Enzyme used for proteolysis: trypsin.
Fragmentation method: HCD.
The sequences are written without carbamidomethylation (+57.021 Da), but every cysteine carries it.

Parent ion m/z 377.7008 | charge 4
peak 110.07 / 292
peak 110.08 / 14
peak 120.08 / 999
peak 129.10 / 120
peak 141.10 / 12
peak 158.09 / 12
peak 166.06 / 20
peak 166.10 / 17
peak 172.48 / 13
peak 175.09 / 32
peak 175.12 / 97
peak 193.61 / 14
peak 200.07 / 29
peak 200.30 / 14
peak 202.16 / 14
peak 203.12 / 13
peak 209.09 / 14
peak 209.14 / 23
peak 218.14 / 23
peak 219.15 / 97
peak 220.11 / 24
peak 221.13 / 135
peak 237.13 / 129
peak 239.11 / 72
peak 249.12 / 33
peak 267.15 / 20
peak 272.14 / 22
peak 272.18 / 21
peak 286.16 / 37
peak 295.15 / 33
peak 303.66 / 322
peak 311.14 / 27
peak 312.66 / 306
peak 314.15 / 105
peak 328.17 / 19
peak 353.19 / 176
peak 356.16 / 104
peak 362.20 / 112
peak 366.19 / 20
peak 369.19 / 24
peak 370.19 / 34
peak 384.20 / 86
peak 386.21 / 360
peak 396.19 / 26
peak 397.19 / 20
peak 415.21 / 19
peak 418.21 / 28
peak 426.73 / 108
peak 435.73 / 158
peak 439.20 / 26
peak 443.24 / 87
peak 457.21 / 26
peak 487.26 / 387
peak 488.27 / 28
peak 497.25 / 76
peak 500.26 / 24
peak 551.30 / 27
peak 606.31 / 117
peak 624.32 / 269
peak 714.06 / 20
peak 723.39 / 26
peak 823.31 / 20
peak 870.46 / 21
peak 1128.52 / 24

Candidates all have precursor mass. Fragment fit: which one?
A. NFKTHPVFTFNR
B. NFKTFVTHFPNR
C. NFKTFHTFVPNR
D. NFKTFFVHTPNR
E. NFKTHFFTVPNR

Choose D, NFKTFFVHTPNR. The b and y ions that match come to 1 for A, 6 for B, 5 for C, 10 for D and 3 for E.

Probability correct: 0.99
Fragment annotation: y1 (175.12), y3 (386.21), y3 2+ (193.61), y4 (487.26), y5 (624.32), y5 2+ (312.66), y6 (723.39), y6 2+ (362.20), y7 (870.46), y7 2+ (435.73), y1-NH3 (158.09), y2-NH3 (272.14), y3-NH3 (369.19), y5-H2O (606.31), y5-H2O 2+ (303.66), y6-H2O 2+ (353.19), y7-H2O 2+ (426.73), y8-H2O 2+ (500.26), b6-H2O 2+ (384.20), VH-CO internal (209.14), TF-CO internal (221.13), VH internal (237.13), HT internal (239.11), TF internal (249.12), FF-CO internal (267.15), FF internal (295.15), TFF internal (396.19), imm. H (110.07), imm. F (120.08)